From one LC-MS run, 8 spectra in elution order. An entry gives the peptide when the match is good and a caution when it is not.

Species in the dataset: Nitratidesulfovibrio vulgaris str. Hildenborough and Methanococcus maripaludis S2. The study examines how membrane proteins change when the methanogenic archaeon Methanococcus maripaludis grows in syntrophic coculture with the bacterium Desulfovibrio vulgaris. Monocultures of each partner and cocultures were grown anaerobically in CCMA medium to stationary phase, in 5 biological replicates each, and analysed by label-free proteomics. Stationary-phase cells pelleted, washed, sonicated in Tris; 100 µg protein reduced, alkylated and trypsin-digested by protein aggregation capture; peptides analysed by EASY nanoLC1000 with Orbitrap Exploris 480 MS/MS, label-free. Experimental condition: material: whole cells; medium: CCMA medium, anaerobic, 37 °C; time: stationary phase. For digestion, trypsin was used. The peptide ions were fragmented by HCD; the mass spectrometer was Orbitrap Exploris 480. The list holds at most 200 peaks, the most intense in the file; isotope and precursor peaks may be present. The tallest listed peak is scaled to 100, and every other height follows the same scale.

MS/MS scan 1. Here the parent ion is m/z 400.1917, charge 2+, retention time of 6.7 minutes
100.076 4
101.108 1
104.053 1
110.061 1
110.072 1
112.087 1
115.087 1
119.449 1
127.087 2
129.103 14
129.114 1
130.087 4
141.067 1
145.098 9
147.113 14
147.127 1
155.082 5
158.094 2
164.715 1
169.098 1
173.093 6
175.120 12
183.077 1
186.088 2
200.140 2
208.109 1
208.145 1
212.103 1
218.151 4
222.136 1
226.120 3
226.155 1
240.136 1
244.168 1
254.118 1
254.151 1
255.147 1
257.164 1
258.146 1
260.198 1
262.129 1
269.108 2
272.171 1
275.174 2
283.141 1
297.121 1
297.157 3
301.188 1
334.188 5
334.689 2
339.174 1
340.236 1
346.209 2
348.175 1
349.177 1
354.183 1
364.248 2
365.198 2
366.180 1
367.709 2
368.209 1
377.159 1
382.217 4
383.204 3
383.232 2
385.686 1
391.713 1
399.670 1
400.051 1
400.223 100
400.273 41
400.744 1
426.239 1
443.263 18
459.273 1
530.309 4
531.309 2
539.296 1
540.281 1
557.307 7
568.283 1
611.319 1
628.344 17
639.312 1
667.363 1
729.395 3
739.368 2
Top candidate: unassigned

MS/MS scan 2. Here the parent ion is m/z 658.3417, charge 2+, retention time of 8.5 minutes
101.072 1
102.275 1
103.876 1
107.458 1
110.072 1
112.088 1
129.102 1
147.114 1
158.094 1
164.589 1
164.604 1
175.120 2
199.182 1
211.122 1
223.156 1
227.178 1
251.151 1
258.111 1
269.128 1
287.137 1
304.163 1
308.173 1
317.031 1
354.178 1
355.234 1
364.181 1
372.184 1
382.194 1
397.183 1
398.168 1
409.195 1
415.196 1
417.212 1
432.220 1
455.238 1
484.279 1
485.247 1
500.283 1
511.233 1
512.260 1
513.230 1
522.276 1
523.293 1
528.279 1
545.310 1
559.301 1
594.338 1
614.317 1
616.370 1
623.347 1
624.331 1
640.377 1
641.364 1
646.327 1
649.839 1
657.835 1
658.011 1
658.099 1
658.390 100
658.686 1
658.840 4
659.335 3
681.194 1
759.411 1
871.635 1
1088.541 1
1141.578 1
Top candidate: AREAELSAQNAR
Assignment confidence: 80%
Fragment annotation: 175.120 y1 +R, 559.301 y5, 646.327 y6 +S, 759.411 y7 +L, 1088.541 y10 +EAE, 1141.578 b11, 158.094 y1-NH3, 614.317 y11-NH3++, 211.122 b2-NH3, 649.839 precursor-NH3++, 101.072 immonium Q, 112.088 immonium R-NH3

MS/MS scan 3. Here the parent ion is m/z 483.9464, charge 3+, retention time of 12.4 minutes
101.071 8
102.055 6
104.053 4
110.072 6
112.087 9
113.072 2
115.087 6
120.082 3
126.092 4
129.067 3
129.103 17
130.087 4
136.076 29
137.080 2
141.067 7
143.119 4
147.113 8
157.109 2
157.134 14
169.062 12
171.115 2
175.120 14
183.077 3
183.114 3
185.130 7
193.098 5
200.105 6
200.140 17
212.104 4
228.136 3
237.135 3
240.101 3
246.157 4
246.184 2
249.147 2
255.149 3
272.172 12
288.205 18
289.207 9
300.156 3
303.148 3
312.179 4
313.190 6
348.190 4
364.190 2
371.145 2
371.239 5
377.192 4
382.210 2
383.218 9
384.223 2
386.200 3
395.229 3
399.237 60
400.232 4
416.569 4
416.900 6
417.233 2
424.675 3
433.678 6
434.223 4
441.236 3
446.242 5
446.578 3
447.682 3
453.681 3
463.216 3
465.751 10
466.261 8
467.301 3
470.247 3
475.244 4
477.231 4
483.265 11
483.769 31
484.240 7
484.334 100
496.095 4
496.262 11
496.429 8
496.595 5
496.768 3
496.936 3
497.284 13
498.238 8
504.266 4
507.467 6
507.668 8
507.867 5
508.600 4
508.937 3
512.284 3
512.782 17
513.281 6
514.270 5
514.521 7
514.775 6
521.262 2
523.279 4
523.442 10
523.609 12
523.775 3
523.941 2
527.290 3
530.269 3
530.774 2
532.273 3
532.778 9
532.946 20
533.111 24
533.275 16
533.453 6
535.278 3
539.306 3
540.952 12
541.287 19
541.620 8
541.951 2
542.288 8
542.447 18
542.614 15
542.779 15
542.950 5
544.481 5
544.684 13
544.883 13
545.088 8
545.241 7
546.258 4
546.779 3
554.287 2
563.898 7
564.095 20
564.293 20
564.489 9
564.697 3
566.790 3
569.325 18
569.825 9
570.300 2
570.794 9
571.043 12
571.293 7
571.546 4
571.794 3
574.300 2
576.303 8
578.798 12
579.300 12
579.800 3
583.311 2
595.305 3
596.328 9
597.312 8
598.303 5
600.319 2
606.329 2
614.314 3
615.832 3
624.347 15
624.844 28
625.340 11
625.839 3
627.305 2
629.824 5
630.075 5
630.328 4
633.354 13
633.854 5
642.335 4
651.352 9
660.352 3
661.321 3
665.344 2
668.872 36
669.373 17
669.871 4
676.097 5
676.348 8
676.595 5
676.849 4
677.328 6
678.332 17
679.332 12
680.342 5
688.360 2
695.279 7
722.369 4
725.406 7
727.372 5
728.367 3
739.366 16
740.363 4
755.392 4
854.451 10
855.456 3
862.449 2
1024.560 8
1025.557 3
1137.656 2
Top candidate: LAQIK[Acetyl]EKVDHAR
Assignment confidence: 99%
Modifications: acetylation on K5; Bonds covered: 10 of 11; Order taken from the database: V8-D9
Fragment annotation: 175.120 y1 +R, 246.157 y2 +A, 383.218 y3 +H, 597.312 y5 +VD, 725.406 y6 +K, 854.451 y7 +E, 1024.560 y8 +K[Acetyl], 512.782 y8++, 569.325 y9++ +I, 633.354 y10++ +Q, 668.872 y11++ +A, 185.130 b2 +LA, 313.190 b3 +Q, 157.109 y1-H2O, 504.266 y8-NH3++, 624.347 y10-H2O++, 624.844 y10-NH3++, 157.134 a2, 101.071 immonium Q, 102.055 immonium E, 110.072 immonium H, 112.087 immonium R-NH3, 126.092 immonium K(ac)-NH3, 143.119 immonium K(ac), 384.223 y3 M+1, 513.281 y8++ M+1, 569.825 y9++ M+1, 633.854 y10++ M+1, 669.373 y11++ M+1, 669.871 y11++ M+2, 855.456 y7 M+1, 1025.557 y8 M+1

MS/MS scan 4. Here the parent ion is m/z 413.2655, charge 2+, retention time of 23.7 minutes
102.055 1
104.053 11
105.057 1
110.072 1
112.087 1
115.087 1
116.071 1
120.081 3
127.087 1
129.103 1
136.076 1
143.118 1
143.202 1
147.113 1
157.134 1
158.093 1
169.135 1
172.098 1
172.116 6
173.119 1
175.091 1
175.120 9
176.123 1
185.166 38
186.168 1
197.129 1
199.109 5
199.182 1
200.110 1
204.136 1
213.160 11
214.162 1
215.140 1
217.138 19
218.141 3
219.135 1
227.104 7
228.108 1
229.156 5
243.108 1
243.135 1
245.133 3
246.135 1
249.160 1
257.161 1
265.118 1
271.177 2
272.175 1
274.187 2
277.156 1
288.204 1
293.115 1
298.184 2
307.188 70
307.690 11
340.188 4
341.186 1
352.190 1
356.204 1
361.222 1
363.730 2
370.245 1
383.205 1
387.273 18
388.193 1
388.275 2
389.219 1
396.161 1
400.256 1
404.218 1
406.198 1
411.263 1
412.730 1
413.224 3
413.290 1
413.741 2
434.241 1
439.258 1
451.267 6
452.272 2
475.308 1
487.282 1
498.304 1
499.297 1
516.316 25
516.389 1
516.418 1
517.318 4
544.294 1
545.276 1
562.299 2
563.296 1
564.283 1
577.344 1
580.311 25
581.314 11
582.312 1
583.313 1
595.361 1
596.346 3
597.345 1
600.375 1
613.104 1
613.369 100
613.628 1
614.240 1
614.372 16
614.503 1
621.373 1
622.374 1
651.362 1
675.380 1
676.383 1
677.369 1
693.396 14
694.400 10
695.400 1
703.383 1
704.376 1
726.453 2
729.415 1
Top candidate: VLPELVR
Assignment confidence: 98%
Modifications: none; Bonds covered: 6 of 6; Order taken from the database: none
Fragment annotation: 175.120 y1 +R, 274.187 y2 +V, 387.273 y3 +L, 516.316 y4 +E, 613.369 y5 +P, 307.188 y5++, 726.453 y6 +L, 363.730 y6++, 213.160 b2 +VL, 439.258 b4 +PE, 158.093 y1-NH3, 257.161 y2-NH3, 370.245 y3-NH3, 498.304 y4-H2O, 595.361 y5-H2O, 596.346 y5-NH3, 298.184 y5-H2O++, 185.166 a2, 411.263 a4, 199.109 int PE-CO, 215.140 int EL-CO, 227.104 int PE, 243.135 int EL, 340.188 int LPE, 102.055 immonium E, 112.087 immonium R-NH3, 176.123 y1 M+1, 186.168 a2 M+1, 200.110 int PE-CO M+1, 214.162 b2 M+1, 228.108 int PE M+1, 307.690 y5++ M+1, 388.275 y3 M+1, 517.318 y4 M+1, 597.345 y5-NH3 M+1, 614.372 y5 M+1

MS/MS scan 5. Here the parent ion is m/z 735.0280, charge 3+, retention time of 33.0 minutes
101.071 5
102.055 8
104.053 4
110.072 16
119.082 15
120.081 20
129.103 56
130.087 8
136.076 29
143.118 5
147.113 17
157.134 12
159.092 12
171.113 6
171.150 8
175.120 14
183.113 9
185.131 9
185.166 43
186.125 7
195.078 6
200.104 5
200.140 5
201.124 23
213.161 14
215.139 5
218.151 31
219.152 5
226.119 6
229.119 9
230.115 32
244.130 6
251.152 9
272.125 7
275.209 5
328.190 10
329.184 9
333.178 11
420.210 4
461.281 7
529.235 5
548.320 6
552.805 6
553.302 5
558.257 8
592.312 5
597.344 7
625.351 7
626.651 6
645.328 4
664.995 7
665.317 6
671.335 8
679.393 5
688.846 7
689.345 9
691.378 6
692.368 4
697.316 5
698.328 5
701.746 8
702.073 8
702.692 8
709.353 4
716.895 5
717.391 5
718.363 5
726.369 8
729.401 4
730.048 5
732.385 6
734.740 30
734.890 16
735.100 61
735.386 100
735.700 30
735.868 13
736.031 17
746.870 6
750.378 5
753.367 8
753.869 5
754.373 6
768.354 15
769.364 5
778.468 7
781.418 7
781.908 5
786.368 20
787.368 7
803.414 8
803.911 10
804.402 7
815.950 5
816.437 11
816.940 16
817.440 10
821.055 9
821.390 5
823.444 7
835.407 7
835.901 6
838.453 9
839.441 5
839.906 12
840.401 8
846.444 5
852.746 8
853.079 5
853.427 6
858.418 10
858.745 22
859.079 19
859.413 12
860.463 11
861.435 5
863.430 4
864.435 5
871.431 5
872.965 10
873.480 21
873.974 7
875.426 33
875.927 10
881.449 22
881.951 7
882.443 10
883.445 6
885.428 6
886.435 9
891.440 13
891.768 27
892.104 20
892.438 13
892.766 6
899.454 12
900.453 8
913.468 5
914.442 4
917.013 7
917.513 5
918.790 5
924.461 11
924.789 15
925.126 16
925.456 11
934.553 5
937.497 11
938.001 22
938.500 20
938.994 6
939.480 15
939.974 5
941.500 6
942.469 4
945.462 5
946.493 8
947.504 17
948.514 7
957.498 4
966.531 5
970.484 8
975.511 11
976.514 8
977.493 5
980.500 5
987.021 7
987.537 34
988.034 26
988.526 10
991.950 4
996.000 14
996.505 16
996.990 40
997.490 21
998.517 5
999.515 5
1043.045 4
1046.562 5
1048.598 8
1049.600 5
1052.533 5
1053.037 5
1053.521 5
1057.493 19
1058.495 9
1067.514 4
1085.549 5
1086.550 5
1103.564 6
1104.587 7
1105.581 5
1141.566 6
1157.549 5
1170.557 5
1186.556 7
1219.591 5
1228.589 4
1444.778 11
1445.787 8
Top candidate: not identified
Part of the spectrum fits: EVGGKDEAIVVISRDTSSGTYESWQHFVMKDAK/5 at m/z 734.77, with 147.113 y1, 218.151 y2, 229.119 b2, 333.178 y3, 592.312 y5, 691.378 y6, 786.368 b8, 838.453 y7, 975.511 y8, 998.517 b10, 1103.564 y9

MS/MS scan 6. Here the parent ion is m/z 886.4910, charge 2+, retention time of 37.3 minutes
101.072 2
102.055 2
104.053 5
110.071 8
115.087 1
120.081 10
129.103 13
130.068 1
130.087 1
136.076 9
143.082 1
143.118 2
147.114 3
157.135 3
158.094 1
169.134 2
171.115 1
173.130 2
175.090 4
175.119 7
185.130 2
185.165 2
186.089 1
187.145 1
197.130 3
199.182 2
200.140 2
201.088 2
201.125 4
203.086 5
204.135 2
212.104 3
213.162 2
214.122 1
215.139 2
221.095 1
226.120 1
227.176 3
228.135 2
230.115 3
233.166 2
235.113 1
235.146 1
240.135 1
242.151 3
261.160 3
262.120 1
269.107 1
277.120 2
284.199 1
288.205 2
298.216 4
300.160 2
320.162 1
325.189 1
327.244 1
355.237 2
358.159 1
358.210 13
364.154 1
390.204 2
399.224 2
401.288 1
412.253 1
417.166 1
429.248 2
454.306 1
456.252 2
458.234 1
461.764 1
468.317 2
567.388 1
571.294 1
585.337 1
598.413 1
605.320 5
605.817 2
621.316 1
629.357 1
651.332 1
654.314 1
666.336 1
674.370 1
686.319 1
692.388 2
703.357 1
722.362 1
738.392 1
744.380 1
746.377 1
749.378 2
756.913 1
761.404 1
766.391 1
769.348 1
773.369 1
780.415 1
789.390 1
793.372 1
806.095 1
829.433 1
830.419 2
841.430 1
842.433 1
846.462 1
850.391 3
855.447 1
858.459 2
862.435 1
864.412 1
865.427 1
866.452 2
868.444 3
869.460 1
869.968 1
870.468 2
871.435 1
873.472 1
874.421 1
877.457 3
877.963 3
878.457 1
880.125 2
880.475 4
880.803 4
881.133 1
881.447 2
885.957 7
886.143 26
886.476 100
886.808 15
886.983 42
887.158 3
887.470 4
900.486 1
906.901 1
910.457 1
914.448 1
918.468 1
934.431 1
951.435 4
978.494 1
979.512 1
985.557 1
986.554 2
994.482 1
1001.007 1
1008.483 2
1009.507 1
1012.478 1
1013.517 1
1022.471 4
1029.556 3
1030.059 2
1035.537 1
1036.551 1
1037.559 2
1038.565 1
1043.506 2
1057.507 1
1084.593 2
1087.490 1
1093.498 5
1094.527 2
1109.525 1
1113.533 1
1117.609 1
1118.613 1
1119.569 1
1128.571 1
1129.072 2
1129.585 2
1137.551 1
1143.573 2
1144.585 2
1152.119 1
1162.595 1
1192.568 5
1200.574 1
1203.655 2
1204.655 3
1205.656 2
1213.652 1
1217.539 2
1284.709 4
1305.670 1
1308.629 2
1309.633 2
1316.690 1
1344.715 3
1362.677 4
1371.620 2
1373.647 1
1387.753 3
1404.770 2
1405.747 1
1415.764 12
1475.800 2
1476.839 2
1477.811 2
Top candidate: unknown

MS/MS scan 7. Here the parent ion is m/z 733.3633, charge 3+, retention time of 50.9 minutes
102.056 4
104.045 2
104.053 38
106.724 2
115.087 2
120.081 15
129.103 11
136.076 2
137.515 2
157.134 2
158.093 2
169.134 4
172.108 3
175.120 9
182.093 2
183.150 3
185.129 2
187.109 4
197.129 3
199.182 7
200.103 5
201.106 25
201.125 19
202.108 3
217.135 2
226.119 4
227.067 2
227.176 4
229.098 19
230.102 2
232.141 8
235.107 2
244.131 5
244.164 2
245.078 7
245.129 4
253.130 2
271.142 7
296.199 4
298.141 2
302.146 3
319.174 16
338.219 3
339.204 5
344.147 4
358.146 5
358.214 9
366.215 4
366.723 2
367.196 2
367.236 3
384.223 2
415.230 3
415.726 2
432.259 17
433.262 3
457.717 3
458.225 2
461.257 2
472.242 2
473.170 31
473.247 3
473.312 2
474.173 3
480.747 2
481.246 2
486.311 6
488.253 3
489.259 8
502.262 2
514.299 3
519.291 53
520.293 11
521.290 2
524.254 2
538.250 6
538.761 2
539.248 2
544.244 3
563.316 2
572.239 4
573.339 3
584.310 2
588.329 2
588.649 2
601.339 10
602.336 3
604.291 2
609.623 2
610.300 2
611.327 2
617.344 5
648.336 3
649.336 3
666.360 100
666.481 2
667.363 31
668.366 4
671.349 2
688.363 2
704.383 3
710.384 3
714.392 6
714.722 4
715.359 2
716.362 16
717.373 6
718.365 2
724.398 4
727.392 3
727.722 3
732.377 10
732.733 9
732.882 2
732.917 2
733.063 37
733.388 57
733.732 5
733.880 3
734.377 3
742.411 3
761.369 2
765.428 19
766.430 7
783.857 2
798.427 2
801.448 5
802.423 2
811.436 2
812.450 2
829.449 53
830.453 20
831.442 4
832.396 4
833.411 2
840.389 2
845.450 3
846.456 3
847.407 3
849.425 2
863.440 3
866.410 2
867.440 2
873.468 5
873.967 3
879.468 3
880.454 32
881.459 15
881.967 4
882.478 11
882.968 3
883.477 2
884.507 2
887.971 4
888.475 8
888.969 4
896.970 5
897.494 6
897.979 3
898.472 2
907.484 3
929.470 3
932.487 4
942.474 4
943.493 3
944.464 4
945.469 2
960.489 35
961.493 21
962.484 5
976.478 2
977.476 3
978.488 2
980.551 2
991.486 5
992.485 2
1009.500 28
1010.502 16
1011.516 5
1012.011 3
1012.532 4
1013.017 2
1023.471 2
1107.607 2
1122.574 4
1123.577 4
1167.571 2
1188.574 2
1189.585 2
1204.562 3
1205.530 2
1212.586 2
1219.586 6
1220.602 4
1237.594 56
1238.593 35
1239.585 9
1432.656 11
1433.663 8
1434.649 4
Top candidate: no confident match

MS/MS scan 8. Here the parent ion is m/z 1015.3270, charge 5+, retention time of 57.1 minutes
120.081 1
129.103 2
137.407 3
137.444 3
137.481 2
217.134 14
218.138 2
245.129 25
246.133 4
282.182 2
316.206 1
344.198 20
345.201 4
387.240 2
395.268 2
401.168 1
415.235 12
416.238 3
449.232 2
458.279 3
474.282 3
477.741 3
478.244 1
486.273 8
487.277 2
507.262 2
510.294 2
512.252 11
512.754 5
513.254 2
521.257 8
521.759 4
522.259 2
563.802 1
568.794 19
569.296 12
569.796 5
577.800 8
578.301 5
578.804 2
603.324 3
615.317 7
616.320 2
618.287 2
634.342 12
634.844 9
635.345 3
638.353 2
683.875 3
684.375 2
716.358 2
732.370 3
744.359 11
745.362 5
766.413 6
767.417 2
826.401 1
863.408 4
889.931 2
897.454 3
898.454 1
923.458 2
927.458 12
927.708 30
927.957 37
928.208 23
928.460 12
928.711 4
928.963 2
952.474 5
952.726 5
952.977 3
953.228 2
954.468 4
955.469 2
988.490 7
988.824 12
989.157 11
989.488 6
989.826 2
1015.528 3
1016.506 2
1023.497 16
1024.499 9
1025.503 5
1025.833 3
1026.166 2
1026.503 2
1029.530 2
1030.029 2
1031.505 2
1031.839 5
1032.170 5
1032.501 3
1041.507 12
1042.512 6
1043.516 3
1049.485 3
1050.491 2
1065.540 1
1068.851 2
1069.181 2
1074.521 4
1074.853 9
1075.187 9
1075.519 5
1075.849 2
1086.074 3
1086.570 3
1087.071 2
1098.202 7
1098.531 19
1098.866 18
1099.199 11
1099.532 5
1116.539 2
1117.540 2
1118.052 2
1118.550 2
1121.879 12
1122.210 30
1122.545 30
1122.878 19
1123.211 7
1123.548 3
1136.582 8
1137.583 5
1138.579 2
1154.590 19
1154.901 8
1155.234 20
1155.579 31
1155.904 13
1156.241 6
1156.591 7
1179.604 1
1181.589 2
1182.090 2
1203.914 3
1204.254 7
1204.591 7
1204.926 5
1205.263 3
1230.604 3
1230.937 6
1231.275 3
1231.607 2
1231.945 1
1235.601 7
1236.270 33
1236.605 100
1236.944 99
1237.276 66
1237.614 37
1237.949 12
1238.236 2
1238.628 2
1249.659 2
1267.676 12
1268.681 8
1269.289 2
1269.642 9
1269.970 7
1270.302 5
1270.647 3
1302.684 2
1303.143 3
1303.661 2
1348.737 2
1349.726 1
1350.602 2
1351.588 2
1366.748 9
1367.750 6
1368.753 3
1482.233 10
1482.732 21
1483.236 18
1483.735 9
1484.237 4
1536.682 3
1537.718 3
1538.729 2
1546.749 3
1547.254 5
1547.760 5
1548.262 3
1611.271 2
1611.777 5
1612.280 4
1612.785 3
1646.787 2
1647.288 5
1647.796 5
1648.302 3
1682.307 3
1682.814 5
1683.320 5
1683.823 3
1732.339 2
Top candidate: none found